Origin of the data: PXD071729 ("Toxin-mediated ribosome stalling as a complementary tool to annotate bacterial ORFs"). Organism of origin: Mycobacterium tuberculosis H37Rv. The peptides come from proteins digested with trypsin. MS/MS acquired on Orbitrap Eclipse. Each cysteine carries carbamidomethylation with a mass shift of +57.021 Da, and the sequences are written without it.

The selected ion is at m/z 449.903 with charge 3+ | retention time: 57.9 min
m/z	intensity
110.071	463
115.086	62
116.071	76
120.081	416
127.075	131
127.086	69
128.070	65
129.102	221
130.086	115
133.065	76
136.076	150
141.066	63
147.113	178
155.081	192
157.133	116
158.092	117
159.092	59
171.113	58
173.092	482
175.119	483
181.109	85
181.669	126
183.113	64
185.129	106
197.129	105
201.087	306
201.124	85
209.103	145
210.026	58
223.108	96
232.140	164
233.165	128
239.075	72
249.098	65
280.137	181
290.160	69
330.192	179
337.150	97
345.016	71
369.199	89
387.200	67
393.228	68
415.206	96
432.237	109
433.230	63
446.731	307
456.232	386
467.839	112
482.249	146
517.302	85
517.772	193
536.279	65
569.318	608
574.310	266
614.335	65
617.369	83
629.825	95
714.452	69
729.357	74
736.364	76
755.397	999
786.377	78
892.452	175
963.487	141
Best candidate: AELAAHWLSHGR, probability 99%
Mods: none
Monoisotopic mass: 1346.6844 Da
Matched intensity: 60%
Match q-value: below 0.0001
Source protein: N5-carboxyaminoimidazole ribonucleotide synthase (purK, P9WHL9)
Position in protein: 386-397
Precursor neutral mass: 1346.687 Da
Interpreted peaks: 110.071 immonium H, 157.133 internal-LA-CO, 158.092 y1-NH3, 159.092 immonium W, 173.092 a2, 175.119 y1, 181.109 internal-AH-CO, 183.113 internal-LS-H2O, 185.129 internal-LA, 201.087 b2, 201.124 internal-LS, 209.103 internal-AH, 232.140 y2, 369.199 y3, 387.200 internal-WLS, 446.731 b8++, 456.232 y4, 482.249 y8++, 517.772 y9++, 569.318 y5, 574.310 y10++, 629.825 y11-H2O++, 755.397 y6, 892.452 b8, 963.487 y8